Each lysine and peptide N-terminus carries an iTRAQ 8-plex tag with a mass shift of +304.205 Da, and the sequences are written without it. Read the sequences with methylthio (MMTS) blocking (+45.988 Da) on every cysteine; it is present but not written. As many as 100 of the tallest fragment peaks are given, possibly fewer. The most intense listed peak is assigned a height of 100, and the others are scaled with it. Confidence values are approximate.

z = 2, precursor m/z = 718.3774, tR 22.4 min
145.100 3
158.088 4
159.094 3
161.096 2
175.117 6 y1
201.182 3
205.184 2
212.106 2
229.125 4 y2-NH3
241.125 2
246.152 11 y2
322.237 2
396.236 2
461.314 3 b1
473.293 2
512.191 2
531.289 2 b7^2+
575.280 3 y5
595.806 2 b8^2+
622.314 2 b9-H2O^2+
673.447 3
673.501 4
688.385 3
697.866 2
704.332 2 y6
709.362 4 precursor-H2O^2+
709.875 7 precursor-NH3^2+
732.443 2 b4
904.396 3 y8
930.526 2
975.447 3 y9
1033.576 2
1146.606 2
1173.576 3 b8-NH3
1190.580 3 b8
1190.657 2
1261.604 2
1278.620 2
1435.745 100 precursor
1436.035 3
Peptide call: RAAEEAEEAR (99%)
Molecular formula: C51[13C]7H98N19[15N]O22 | Calculated monoisotopic mass: 1434.7370 Da | Share of listed intensity explained: 75% | From protein: Plectin (PLEC, Q15149) | Position in protein: 2225-2234 | Organism: Homo sapiens | Measured neutral mass: 1434.740 Da | Order not fixed by the main ion series: A3-E4, A6-E7

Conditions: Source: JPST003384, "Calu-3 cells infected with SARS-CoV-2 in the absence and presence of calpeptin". Origin (species): Homo sapiens. Recorded for this sample: strain: Calu-3; material: cells. Digested with trypsin. Instrument of acquisition: TripleTOF 5600.